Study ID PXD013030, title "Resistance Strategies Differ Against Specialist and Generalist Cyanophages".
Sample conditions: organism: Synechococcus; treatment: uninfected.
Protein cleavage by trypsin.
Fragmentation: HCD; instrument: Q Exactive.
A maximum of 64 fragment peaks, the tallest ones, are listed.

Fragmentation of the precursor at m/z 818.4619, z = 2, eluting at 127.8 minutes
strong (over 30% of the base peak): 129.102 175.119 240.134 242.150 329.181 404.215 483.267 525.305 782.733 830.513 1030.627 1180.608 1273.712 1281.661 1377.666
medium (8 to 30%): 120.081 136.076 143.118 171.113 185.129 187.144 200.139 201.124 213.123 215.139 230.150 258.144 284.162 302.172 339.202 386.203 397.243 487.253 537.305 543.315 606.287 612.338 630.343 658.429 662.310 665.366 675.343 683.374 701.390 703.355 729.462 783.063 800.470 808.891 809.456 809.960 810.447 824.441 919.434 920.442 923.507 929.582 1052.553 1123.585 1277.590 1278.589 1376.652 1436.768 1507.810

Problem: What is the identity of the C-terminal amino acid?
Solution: That is arginine (R).

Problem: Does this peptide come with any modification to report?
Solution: No, there is none to report.

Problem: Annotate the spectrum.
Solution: 175.119 -> y1, 658.429 -> y6, 729.462 -> y7, 830.513 -> y8, 929.582 -> y9, 1030.627 -> y10, 1273.712 -> y13, 1436.768 -> y14, 1507.810 -> y15, 200.139 -> b2, 606.287 -> b6, 809.456 -> prec-H2O²⁺, 240.134 -> int. GSI-H2O, 258.144 -> int. GSI, 284.162 -> int. TVT-H2O, 302.172 -> int. TVT, 329.181 -> int. VTAG, 136.076 -> immonium Y, 809.960 -> prec-H2O²⁺ isotope

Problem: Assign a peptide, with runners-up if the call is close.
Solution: KAYGGETVTAGSILIR
Estimated probability: 90%

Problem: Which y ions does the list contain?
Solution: y1, y6, y7, y8, y9, y10, y13, y14 and y15.

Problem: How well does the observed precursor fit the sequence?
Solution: The deviation from the calculated m/z of 818.4569 is +6.2 ppm.

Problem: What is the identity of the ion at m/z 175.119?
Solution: What appears at m/z 175.119 is y1, namely the last residue (R), charge 1+.

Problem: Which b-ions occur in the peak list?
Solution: b2 and b6.